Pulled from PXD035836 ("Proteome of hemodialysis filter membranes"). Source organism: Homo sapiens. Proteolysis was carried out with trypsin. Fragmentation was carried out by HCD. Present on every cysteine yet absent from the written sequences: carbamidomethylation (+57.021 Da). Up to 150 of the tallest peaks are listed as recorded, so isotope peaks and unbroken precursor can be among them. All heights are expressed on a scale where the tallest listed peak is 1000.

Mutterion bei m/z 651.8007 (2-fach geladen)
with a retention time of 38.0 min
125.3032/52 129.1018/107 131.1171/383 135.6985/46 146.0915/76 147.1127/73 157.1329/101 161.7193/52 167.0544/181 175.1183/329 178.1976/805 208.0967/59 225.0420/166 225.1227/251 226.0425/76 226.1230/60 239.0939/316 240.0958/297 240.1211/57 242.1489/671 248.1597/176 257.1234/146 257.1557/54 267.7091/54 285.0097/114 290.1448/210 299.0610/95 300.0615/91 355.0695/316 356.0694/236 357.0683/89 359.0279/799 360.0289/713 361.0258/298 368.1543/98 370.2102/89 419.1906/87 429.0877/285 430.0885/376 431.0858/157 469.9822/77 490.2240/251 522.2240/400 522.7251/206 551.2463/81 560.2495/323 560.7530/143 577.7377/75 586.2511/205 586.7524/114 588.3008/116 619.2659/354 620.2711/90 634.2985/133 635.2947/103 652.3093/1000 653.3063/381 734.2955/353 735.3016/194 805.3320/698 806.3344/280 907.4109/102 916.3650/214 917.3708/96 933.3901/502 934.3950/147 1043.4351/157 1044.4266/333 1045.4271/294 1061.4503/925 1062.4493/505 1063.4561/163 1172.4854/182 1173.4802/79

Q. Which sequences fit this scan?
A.
1. LQQQADEAEDR [99%]

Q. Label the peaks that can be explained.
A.
y1+	175.1183
b2-NH3+	225.1227
b2+	242.1489
int(QQ)	257.1234
y2+	290.1448
b3+	370.2102
y3+	419.1906
y4+	490.2240
y9-H2O++	522.2240
y9-H2O++ 13C	522.7251
y10-H2O++	586.2511
y10-H2O++ 13C	586.7524
y5+	619.2659
y5+ 13C	620.2711
y6+	734.2955
y6+ 13C	735.3016
y7+	805.3320
y7+ 13C	806.3344
y8-NH3+	916.3650
y8-NH3+ 13C	917.3708
y8+	933.3901
y8+ 13C	934.3950
y9-H2O+	1043.4351
y9-NH3+	1044.4266
y9-NH3+ 13C	1045.4271
y9+	1061.4503
y9+ 13C	1062.4493
y9+ 13C2	1063.4561
y10-NH3+	1172.4854
y10-NH3+ 13C	1173.4802

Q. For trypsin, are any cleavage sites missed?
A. None.